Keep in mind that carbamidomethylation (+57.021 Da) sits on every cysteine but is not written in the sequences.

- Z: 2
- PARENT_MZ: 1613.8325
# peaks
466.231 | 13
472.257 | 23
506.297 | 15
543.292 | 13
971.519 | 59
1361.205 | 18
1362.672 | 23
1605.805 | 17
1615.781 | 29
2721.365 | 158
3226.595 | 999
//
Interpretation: KYTLPPGVDPTQVSSSLSPEGTLTVEAPMPK (toss-up)
Ions assigned: y(4) 472.257, y(5) 543.292, y(27) 2721.365, b(4) 506.297, b(9) 971.519, internal PPGVD 466.231

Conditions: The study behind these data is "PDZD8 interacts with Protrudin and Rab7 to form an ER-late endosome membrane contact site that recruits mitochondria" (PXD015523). Source species: Homo sapiens. DSP-crosslinked HCT116 lysates; antibody pull-down on protein G magnetic beads, on-column trypsin digestion, C18 StageTips; 50 cm PepMap column, 140 min gradient, Q Exactive Plus, data-dependent top-10 HCD; MaxQuant/Andromeda peak lists. Sample conditions: strain: HCT116; material: cells; treatment: DSP crosslinking; extract: immunoprecipitation, on-bead tryptic digest. Peptides were generated by digestion with trypsin. Mass spectrometer used: Q Exactive Plus. Where isotope peaks gave a fragment's charge, it was converted to its singly charged m/z.